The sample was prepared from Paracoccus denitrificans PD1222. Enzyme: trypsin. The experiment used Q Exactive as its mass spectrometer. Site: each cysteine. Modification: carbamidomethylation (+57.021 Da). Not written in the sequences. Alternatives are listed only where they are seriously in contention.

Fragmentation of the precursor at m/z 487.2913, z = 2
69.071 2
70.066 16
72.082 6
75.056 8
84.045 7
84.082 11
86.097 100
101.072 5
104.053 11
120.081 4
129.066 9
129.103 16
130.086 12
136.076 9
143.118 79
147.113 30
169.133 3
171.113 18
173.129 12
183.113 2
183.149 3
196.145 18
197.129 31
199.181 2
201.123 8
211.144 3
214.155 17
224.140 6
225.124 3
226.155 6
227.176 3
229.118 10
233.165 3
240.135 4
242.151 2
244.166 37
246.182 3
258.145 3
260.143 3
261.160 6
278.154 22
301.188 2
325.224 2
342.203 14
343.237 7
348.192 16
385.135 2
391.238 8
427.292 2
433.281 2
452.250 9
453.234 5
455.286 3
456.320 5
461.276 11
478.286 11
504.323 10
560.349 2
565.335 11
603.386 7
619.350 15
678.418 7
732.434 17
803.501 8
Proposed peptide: QILDLLMK
Est. probability: 0.99
Runners-up: none
Mods: none
Monoisotopic mass: 972.5678 Da
Mass error: +0.3 ppm
Intensity explained: 52%
Backbone bonds with an ion: 6 of 7
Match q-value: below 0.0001
Source protein: ABC transporter related protein (Pden_1668, A1B2M1)
Protein positions: 191-198
Interpreted peaks: {"84.045": "immonium Q-NH3", "84.082": "immonium K-NH3", "86.097": "immonium L/I", "101.072": "a1+", "104.053": "immonium M", "129.103": "y1-H2O+", "130.086": "y1-NH3+", "147.113": "y1+", "199.181": "internal IL-CO", "201.123": "internal LD-CO", "214.155": "a2+", "224.140": "b2-H2O+", "225.124": "b2-NH3+", "227.176": "internal IL", "229.118": "internal LD", "242.151": "b2+", "260.143": "y2-H2O+", "278.154": "y2+", "342.203": "internal ILD", "391.238": "y3+", "452.250": "b4-H2O+", "453.234": "b4-NH3+", "455.286": "internal ILDL", "478.286": "p-H2O++", "504.323": "y4+", "565.335": "b5-H2O+", "619.350": "y5+", "678.418": "b6-H2O+", "732.434": "y6+"}
Looks chimeric with: GISLFIVPK/2 at m/z 487.31, with b2+ 171.113, y2+ 244.166, b3+ 258.145, y3+ 343.237, y4+ 456.320, y5+ 603.386, y7+ 803.501